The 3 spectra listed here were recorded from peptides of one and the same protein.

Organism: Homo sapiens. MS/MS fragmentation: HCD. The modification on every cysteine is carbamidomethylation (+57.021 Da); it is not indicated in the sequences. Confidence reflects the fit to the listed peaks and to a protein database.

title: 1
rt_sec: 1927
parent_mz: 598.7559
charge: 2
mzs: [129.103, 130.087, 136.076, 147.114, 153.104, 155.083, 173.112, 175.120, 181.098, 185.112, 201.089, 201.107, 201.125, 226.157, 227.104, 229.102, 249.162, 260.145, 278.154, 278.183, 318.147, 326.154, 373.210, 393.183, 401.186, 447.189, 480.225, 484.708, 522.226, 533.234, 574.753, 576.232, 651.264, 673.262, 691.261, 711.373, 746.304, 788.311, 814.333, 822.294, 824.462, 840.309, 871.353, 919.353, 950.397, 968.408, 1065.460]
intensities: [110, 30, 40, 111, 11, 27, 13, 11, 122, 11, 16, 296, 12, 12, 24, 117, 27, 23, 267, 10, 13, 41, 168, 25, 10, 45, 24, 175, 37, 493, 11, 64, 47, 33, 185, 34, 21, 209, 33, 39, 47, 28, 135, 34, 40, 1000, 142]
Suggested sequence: MPPGYEEDMK
Chance of being right: 0.99
Alternatives: -
Explained peaks:
m/z 968.408: y8
m/z 533.234: y9++
m/z 201.107: a2
m/z 278.154: y2
m/z 691.261: PGYEED internal
m/z 484.708: y8++
m/z 1065.460: y9
m/z 871.353: y7
m/z 229.102: b2
m/z 147.114: y1
m/z 129.103: y1-H2O
m/z 576.232: PGYEE internal
m/z 651.264: y5
m/z 447.189: PGYE internal
m/z 326.154: b3
m/z 950.397: y8-H2O
m/z 136.076: imm. Y
m/z 522.226: y4
m/z 919.353: b8
m/z 814.333: y6
m/z 130.087: y1-NH3
m/z 155.083: PG internal
m/z 393.183: y3
m/z 260.145: y2-H2O
m/z 318.147: PGY internal

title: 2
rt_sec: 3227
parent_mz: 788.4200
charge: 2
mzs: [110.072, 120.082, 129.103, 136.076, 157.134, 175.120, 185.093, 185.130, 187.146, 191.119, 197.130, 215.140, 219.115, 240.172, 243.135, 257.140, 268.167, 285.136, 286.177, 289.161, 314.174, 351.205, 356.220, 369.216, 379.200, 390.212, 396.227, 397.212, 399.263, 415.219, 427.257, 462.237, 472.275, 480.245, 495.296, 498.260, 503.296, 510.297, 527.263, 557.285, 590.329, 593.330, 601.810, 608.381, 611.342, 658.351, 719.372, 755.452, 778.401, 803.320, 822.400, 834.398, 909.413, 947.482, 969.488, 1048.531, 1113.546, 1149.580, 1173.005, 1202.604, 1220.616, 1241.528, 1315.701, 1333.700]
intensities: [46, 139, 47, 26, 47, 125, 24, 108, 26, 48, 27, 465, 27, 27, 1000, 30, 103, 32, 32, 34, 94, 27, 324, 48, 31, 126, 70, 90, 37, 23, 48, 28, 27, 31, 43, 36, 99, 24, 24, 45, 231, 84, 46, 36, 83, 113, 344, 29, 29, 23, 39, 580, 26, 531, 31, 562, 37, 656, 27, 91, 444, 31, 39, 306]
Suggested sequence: IELATTLDESLTNR
Chance of being right: 0.99
Alternatives: -
Explained peaks:
m/z 243.135: b2
m/z 1149.580: y10
m/z 834.398: y7
m/z 1048.531: y9
m/z 947.482: y8
m/z 215.140: a2
m/z 1220.616: y11
m/z 719.372: y6
m/z 356.220: b3
m/z 1333.700: y12
m/z 590.329: y5
m/z 390.212: y3
m/z 175.120: y1
m/z 658.351: y12-H2O++
m/z 185.130: LA internal
m/z 268.167: LAT-H2O internal
m/z 503.296: y4
m/z 314.174: ELA internal
m/z 1202.604: y11-H2O
m/z 611.342: b6-H2O
m/z 427.257: b4
m/z 157.134: LA-CO internal
m/z 601.810: y11-H2O++
m/z 1315.701: y12-H2O
m/z 399.263: a4
m/z 289.161: y2
m/z 286.177: LAT internal
m/z 510.297: b5-H2O
m/z 415.219: ELAT internal

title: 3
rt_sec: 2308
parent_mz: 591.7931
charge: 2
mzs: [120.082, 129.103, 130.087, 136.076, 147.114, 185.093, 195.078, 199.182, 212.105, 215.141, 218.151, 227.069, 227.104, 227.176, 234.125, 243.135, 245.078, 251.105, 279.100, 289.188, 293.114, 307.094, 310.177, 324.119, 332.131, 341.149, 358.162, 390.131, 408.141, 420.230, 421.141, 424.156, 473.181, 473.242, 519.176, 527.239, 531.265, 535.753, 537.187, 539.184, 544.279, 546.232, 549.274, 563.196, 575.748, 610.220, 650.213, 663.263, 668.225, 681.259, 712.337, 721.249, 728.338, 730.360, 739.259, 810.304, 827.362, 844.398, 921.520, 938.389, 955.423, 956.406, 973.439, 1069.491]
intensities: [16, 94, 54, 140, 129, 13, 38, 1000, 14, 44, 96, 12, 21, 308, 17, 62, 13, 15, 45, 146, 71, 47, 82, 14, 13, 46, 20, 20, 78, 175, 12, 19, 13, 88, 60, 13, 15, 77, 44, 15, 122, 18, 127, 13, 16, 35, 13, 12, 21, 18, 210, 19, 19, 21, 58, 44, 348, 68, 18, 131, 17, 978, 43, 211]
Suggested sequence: LLEDYEMAAK
Chance of being right: 0.99
Alternatives: -
Explained peaks:
m/z 199.182: a2
m/z 956.406: y8
m/z 827.362: y7
m/z 227.176: b2
m/z 1069.491: y9
m/z 712.337: y6
m/z 420.230: y4
m/z 289.188: y3
m/z 136.076: imm. Y
m/z 938.389: y8-H2O
m/z 147.114: y1
m/z 549.274: y5
m/z 218.151: y2
m/z 129.103: y1-H2O
m/z 408.141: EDY internal
m/z 293.114: YE internal
m/z 243.135: LE internal
m/z 130.087: y1-NH3
m/z 279.100: DY internal
m/z 215.141: LE-CO internal
m/z 537.187: EDYE internal
m/z 390.131: EDY-H2O internal
m/z 358.162: LED internal
m/z 424.156: YEM internal
m/z 539.184: DYEM internal
m/z 251.105: DY-CO internal
m/z 531.265: y5-H2O
m/z 332.131: EMA internal
m/z 245.078: ED internal
m/z 227.069: ED-H2O internal

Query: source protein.
N-alpha-acetyltransferase 15, NatA auxiliary subunit (NAA15, Q9BXJ9).

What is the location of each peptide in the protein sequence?
LLEDYEMAAK (160-169), IELATTLDESLTNR (784-797), MPPGYEEDMK (839-848).

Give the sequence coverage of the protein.
4% of the protein: 34 of 866 residues.